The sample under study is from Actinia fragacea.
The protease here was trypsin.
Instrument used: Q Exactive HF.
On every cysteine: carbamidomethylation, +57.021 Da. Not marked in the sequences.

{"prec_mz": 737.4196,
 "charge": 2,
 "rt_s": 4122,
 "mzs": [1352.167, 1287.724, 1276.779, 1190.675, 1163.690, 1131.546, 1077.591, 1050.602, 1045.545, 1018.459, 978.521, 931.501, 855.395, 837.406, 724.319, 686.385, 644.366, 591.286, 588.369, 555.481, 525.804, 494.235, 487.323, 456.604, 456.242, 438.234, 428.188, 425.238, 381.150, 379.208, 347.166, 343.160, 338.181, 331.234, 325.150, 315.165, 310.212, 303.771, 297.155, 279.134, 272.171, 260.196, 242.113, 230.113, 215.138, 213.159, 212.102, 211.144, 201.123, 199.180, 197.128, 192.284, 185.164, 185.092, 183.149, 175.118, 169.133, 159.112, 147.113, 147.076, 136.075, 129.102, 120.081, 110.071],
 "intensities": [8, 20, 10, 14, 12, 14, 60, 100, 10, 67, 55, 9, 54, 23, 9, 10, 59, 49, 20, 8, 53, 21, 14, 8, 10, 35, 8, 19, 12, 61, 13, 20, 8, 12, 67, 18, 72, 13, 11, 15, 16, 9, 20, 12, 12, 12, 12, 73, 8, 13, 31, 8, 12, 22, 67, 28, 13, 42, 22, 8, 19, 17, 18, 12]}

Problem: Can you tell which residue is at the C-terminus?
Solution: That is lysine (K).

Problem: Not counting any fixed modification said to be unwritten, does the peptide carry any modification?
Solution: No, none.

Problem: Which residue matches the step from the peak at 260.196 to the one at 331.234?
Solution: Observed difference: 71.038. Matching residue: alanine (A). Residue mass: 71.037.

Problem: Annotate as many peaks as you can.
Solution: y1 +K (147.113), y2 +I (260.196), y3 +A (331.234), y5 +GV (487.323), y6 +T (588.369), y9 +DQF (978.521), y10 +V (1077.591), y11 +L (1190.675), y12 +P (1287.724), y12++ (644.366), y1-H2O (129.102), a2 (159.112), int. VPL (310.212), int. VDQ (343.160), int. PLVD (425.238), int. LVDQ (456.242), F immonium (120.081)

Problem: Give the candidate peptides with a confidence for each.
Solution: {"SVPLVDQFTGVAIK": "high"}